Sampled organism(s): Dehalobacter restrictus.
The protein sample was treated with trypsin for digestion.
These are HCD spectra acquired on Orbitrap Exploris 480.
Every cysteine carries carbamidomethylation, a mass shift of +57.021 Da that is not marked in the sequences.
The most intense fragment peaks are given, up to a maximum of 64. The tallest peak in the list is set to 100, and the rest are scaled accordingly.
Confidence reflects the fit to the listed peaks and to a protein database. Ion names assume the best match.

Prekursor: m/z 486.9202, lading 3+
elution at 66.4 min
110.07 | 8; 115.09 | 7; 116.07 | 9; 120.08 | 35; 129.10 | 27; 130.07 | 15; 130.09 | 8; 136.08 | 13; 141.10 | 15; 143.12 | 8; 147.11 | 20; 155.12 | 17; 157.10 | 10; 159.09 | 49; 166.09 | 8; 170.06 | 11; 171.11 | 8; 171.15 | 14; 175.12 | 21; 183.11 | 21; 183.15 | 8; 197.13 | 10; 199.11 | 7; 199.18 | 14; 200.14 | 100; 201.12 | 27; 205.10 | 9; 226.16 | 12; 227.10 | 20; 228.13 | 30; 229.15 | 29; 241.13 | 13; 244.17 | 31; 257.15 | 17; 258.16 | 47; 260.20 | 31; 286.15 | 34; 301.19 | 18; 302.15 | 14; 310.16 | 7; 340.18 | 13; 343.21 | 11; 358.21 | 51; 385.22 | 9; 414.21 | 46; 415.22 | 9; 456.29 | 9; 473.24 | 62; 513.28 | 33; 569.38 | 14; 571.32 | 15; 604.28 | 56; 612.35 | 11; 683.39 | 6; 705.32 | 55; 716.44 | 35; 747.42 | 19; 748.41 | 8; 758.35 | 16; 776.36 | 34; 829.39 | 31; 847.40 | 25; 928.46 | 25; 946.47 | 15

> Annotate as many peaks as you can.
200.14: a2; 473.24: y5; 604.28: y6; 705.32: y7; 358.21: y4; 159.09: immonium W; 258.16: int(WV-CO); 414.21: b3; 776.36: y8; 286.15: int(WV); 513.28: b4; 244.17: y2; 829.39: y9-H2O; 228.13: b2; 129.10: y1-H2O; 847.40: y9; 928.46: y10-H2O; 147.11: y1; 301.19: y3; 758.35: y8-H2O; 946.47: y10; 226.16: y2-H2O; 612.35: b5; 385.22: int(WVV); 143.12: int(VA-CO); 171.11: int(VA); 130.09: y1-NH3; 683.39: b6

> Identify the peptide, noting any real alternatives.
1. NIWVVAATMN[+0.9840]GGPK: 0.99